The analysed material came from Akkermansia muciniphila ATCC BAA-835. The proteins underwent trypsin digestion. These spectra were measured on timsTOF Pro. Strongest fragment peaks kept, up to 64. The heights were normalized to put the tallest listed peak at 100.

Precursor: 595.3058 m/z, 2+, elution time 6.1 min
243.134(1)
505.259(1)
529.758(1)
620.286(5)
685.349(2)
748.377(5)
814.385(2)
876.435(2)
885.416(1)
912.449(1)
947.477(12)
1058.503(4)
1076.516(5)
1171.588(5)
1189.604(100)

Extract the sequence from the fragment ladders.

The precursor, m/z 595.3058 with charge state 2+, has neutral mass 1188.597 Da.

y-ion series, C-terminus onward, starting at 19.018 (water plus a proton):
y 505.259: +486.241 = a stretch of undetermined residues
y 620.286: +115.027 = D
y 748.377: +128.091 = K
y 876.435: +128.058 = Q
y 947.477: +71.042 = A
y 1076.516: +129.039 = E
Step from the final y ion to the whole peptide (MH+): 113.09 = L/I

Starting from a proton (1.007), the b series reads from the N-terminus:
b2 243.134: +242.127 = a mass that would fit E + L/I, or K + N
b 685.349: +442.215 = a stretch of undetermined residues
b 814.385: +129.036 = E
b 885.416: +71.031 = A
Interval from the last b ion to the full peptide (MH+ less H2O): 286.18 = a stretch of undetermined residues

What the steps support is LEAQKDEA[286.18 Da]; they leave the rest open. Leu and Ile weigh the same, so both are written L.

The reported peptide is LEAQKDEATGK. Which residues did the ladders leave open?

TGK weighs 286.164, for the gap of 286.18.
Peptide mass: 1188.599 Da (calculated).

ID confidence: almost certain, 99%
Peak labels: precursor at 1189.604, y(9) at 947.477, y(10) at 1076.516, y(6) at 620.286, y(7) at 748.377, y(10)-H2O at 1058.503, y(8) at 876.435, b(7) at 814.385, b(6) at 685.349, b(8) at 885.416, y(5) at 505.259, y(10)-H2O(2+) at 529.758, b(2) at 243.134